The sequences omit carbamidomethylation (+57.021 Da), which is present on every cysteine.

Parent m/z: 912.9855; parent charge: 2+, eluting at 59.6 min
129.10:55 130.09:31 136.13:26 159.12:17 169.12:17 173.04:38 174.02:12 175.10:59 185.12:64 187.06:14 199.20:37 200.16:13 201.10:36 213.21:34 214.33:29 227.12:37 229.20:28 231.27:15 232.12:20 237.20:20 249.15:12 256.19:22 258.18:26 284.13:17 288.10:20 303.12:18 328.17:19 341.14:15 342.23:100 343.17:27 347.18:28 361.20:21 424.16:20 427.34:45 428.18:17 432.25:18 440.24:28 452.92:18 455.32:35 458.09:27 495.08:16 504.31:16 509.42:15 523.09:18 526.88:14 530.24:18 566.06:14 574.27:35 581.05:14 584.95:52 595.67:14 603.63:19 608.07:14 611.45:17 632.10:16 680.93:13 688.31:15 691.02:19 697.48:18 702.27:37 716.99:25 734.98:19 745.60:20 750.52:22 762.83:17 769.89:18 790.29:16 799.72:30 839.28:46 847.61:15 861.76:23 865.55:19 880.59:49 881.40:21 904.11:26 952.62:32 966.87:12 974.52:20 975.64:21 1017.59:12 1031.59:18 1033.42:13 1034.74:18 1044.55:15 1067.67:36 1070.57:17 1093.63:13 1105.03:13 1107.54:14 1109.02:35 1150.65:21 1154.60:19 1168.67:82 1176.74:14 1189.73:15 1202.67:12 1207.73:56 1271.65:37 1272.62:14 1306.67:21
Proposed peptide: LLDIVGM[+15.9949]DIHQQVATR, probability 99%
Modified residues: oxidation on M7
Molecular formula: C78H133N23O25S
Monoisotopic mass: 1823.9564 Da
Precursor error: +0.0 ppm
Explained intensity: 27%
Bonds covered: 12 of 15
From protein: 3-hydroxybutyryl-CoA dehydrogenase (MSMEG_4116, A0QZR0)
Protein positions: 237-252
Order not fixed by the main ion series: Q12-V13, A14-T15
Interpreted peaks: [(175.10, "y1+"), (199.20, "a2+"), (227.12, "b2+"), (258.18, "y2-H2O+"), (342.23, "b3+"), (347.18, "y3+"), (427.34, "a4+"), (455.32, "b4+"), (574.27, "y5+"), (608.07, "y10++"), (611.45, "b6+"), (702.27, "y6+"), (839.28, "y7+"), (904.11, "precursor-H2O++"), (952.62, "y8+"), (1067.67, "y9+"), (1271.65, "y11+"), (1272.62, "y11+ iso1")]

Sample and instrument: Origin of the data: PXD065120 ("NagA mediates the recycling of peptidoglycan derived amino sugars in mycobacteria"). Sample source (organism): Mycolicibacterium smegmatis. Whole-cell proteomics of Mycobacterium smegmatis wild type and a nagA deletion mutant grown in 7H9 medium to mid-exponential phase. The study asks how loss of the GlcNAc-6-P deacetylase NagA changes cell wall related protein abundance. Proteolysis: trypsin. The data come from Orbitrap Fusion. MS2 resolution: low (0.5 m/z tolerance).